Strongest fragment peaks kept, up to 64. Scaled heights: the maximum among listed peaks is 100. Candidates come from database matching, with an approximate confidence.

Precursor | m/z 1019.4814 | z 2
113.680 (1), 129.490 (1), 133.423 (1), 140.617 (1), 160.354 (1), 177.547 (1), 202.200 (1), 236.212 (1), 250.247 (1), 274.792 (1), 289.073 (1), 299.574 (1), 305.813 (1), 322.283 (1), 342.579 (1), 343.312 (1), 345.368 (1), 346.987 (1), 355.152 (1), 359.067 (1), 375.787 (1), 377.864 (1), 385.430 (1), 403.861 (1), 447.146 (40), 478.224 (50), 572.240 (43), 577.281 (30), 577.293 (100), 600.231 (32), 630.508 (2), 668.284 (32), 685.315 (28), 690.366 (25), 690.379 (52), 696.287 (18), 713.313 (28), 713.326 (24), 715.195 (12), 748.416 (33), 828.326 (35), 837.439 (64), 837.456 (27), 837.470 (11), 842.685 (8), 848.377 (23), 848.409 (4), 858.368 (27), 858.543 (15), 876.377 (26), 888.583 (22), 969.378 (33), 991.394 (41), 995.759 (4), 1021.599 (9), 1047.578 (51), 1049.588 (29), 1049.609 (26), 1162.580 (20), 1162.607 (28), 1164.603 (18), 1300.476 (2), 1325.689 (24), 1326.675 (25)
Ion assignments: 478.224 y4, 577.293 y5 +V, 690.379 y6 +I, 837.439 y7 +F, 1047.578 y9 +PL, 1162.607 y10 +D, 1325.689 y11 +Y, 600.231 b4, 713.313 b5 +L, 876.377 b6 +Y, 991.394 b7 +D, 858.368 b6-H2O, 685.315 a5, 848.377 a6
Candidates:
- (cam)-TYDYLYDPLFIVSSER | less likely
Measured neutral mass: 2036.948 Da

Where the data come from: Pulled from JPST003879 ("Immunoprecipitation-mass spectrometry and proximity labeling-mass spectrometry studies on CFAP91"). Taxonomy: Mus musculus. Sample details: method: nanoLC-MS/MS, timsTOF Pro. Peptides were generated by digestion with trypsin.